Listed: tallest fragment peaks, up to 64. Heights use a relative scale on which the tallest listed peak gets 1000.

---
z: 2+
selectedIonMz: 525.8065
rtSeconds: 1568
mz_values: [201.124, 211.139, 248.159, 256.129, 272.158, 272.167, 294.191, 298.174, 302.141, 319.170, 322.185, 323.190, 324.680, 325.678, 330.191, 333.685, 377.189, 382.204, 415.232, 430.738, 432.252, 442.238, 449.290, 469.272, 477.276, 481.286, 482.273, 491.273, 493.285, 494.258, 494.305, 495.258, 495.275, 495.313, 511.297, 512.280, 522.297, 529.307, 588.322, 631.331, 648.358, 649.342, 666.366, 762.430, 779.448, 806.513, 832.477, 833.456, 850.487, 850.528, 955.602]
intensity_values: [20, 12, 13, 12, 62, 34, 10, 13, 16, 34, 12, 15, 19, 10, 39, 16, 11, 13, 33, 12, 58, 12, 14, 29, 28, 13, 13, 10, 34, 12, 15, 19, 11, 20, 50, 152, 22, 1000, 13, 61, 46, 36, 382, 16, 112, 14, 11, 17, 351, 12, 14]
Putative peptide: SIALHPLSGR
Match confidence: 99%
Also possible: none
Explained intensity: 83%; Bonds covered: 6 of 9; Neutral mass: 1049.598 Da; Stretches of unproven order: S1-I2, S8-R10
Peaks accounted for: 319.170 = y3+, 432.252 = y4+, 529.307 = y5+, 666.366 = y6+, 333.685 = y6++, 779.448 = y7+, 850.487 = y8+, 201.124 = b2+, 272.158 = b3+, 522.297 = b5+, 302.141 = y3-NH3+, 415.232 = y4-NH3+, 511.297 = y5-H2O+, 512.280 = y5-NH3+, 648.358 = y6-H2O+, 649.342 = y6-NH3+, 324.680 = y6-H2O++, 762.430 = y7-NH3+, 832.477 = y8-H2O+, 833.456 = y8-NH3+, 494.305 = a5+, 298.174 = int. PLS, 322.185 = int. ALH

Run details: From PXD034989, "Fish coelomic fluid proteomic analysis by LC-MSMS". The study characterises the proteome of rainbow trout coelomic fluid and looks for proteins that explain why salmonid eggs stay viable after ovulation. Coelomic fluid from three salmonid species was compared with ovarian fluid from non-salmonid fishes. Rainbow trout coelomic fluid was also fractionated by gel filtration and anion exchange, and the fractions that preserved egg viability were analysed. Proteolysis was carried out with trypsin. Spectra from timsTOF Pro.